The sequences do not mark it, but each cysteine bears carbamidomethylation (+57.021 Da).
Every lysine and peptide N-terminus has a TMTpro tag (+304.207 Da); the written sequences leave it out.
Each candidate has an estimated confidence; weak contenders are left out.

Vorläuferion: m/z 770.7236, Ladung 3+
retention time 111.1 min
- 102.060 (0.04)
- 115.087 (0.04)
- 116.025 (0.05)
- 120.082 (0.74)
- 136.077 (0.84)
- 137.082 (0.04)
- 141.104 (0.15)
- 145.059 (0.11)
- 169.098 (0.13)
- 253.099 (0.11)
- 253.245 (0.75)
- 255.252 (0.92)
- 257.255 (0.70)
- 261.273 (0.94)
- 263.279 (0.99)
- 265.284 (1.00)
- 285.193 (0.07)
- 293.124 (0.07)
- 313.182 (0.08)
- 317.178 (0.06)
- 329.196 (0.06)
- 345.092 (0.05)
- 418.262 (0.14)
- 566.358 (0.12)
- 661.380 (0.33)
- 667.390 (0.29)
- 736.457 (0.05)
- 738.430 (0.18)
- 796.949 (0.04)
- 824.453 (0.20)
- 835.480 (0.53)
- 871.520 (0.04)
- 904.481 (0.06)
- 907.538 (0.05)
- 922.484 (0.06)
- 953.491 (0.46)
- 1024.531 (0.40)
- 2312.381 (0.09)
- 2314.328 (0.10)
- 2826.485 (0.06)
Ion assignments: y2 = 566.36, y3 = 667.39, y4 = 738.43, y5 = 835.48, b3 = 661.38, b4 = 824.45, b5 = 953.49, b6 = 1024.53, immonium F = 120.08, immonium Y = 136.08, immonium Y isotope = 137.08
Best candidate: LQDYEAFCGSPATDK [secure, 99%]
Calculated mass: 2309.1495 Da
Precursor mass error: -0.2 ppm
Intensity explained: 37%
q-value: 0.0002
Observed mass: 2309.149 Da
Residues whose order the peaks leave open: L1-D3, F7-S10, D14-K15

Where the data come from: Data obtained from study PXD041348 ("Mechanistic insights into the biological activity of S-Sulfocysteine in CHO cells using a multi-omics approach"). Sample origin: Cricetulus griseus. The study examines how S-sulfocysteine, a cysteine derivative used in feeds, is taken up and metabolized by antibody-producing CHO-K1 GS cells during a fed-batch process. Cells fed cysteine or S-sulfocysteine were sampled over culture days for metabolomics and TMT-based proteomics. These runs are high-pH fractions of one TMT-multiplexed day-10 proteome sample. Sample conditions: run type: fraction series; strain: CHO-K1 GS; material: cells; extract: tryptic peptides, high pH reversed-phase fraction; fraction: fraction 2. Proteins were cut into peptides with trypsin. Spectra were acquired on timsTOF Pro.